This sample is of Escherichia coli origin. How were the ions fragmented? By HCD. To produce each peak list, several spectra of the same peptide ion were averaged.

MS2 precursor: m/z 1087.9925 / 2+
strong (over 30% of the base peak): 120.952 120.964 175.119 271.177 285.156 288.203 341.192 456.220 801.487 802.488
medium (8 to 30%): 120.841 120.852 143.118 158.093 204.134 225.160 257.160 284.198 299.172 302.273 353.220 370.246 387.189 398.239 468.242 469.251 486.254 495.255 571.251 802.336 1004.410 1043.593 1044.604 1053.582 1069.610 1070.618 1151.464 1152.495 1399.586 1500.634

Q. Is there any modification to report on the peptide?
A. Yep: deamidation on N16.

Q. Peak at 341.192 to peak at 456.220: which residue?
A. The gap equals 115.028 and corresponds to aspartate (D), which has a residue mass of 115.027.

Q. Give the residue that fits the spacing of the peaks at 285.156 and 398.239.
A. The gap is 113.083, which matches leucine or isoleucine (L/I), residue mass 113.084.

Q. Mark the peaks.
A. 204.134: y2; 341.192: y3; 456.220: y4; 571.251: y5; 1004.410: y9; 1151.464: y10; 1399.586: y12; 1500.634: y13; 285.156: b4; 398.239: b5; 495.255: b6-NH3; 257.160: a4; 370.246: a5; 299.172: internal GAGI

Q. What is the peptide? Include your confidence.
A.
* VGAGINYTTFFDNGFN[Deamidated]DHGK, probability 95%

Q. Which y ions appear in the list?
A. y2, y3, y4, y5, y9, y10, y12 and y13.

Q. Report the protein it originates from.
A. Outer membrane protein W (ompW, P0A915), residues 121 to 140.